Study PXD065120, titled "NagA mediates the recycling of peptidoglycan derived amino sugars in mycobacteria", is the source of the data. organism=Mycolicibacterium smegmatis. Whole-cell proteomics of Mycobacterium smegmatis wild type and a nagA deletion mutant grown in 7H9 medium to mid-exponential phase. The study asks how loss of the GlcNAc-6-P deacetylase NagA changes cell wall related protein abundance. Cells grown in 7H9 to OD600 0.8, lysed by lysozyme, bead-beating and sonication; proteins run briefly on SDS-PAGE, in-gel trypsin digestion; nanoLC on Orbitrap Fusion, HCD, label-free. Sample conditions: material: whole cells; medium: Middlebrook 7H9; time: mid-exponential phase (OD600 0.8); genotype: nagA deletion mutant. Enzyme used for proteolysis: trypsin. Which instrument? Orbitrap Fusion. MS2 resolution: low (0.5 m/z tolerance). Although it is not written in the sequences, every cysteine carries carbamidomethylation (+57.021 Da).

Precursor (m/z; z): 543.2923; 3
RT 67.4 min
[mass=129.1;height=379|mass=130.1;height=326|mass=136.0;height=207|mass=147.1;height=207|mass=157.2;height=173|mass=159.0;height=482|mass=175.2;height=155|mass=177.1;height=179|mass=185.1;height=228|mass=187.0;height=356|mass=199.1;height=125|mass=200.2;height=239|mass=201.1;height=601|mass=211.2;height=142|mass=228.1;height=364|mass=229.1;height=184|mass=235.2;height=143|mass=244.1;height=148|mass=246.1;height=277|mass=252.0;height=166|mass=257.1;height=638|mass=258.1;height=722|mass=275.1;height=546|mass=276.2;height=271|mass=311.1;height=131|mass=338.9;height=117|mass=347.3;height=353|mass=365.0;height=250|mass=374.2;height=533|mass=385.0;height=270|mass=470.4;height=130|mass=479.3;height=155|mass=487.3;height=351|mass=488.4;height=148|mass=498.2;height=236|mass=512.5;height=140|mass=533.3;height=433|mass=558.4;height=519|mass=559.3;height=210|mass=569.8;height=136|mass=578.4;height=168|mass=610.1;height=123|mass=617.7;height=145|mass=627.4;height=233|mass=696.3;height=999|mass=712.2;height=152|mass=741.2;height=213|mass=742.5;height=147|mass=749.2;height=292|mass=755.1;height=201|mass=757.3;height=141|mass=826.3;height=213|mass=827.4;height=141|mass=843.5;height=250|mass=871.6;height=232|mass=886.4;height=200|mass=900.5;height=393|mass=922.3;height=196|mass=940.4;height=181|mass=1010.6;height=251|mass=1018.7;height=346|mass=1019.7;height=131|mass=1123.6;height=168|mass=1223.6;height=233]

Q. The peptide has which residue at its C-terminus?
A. Lysine, i.e. K.

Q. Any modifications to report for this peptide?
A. No reportable modification.

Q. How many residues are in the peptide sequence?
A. Number of residues: 14.

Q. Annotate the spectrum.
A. 147.1 -> y1; 275.1 -> y2; 374.2 -> y3; 487.3 -> y4; 558.4 -> y5; 871.6 -> y8; 1018.7 -> y9; 578.4 -> y10++; 749.2 -> y13++; 246.1 -> b2; 610.1 -> b5; 757.3 -> b6; 886.4 -> b7; 479.3 -> b8++; 741.2 -> b13++; 129.1 -> y1-H2O; 257.1 -> y2-H2O; 470.4 -> b8-H2O++ or y4-NH3; 488.4 -> y4 isotope; 559.3 -> y5 isotope; 1019.7 -> y9 isotope

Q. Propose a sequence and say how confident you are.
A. MNLNHFEAIALVQK (99%)